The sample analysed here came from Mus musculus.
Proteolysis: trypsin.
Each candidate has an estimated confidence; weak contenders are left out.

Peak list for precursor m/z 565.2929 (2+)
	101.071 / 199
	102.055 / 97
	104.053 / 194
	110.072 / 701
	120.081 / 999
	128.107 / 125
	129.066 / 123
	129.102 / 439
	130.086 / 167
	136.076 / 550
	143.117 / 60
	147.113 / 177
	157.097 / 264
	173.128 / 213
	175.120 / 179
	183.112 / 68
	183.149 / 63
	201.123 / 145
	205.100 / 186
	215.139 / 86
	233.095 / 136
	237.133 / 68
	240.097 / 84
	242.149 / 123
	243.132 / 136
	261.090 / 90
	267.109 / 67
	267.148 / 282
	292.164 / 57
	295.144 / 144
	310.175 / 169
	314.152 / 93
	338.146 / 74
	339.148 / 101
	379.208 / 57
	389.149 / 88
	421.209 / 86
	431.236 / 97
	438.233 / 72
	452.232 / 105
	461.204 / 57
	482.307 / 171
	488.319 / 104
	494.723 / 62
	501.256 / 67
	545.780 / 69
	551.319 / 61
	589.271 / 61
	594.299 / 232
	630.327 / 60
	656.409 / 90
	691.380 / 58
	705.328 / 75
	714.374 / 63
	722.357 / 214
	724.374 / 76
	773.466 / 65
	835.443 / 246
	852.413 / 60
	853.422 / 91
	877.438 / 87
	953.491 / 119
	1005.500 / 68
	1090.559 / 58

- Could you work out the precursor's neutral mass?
  With 1.00728 as the proton mass, (m/z − 1.00728) × 2 = 1128.571 Da.

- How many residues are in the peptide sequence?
  Its length is 9 residues.

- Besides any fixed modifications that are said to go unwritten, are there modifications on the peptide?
  The answer is no.

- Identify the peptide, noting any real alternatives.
  FFLQYAGQR
Probability: 99%
Other candidates: none found

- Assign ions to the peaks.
  175.120 y1, 431.236 y4, 594.299 y5, 722.357 y6, 835.443 y7, 295.144 b2, 705.328 y6-NH3, 267.148 a2, 101.071 immonium Q, 120.081 immonium F, 136.076 immonium Y
Looks chimeric with: VTMEQLATVHHEM(+15.99)GHVQYYLQYK (5+), giving 147.113 y1, 201.123 b2, 310.175 y2, 438.233 y3, 461.204 b4, 551.319 y4, 1005.500 y7